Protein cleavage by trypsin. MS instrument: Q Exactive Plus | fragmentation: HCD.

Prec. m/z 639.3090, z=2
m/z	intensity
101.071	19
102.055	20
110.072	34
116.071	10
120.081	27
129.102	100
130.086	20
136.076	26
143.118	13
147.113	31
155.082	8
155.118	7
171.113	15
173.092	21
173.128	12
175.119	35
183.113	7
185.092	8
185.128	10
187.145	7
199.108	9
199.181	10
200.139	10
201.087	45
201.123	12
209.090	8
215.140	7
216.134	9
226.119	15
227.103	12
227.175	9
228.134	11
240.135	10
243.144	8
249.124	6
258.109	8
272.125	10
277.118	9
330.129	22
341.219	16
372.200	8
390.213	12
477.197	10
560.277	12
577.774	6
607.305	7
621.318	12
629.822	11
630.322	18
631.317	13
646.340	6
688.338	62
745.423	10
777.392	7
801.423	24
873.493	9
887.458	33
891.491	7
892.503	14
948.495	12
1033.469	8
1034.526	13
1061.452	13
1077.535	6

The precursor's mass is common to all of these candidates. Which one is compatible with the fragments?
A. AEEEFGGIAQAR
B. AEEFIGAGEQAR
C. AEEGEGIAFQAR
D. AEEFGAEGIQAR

AEEFIGAGEQAR, listed as B. Totals of matched b and y ions: 5 for A, 10 for B, 5 for C and 7 for D.

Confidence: 0.99
Fragment matches: 101.071 = immonium Q, 102.055 = immonium E, 120.081 = immonium F, 173.092 = a2, 175.119 = y1, 201.087 = b2, 258.109 = internal-AGE, 330.129 = b3, 477.197 = b4, 560.277 = y5, 631.317 = y6, 688.338 = y7, 801.423 = y8, 948.495 = y9, 1077.535 = y10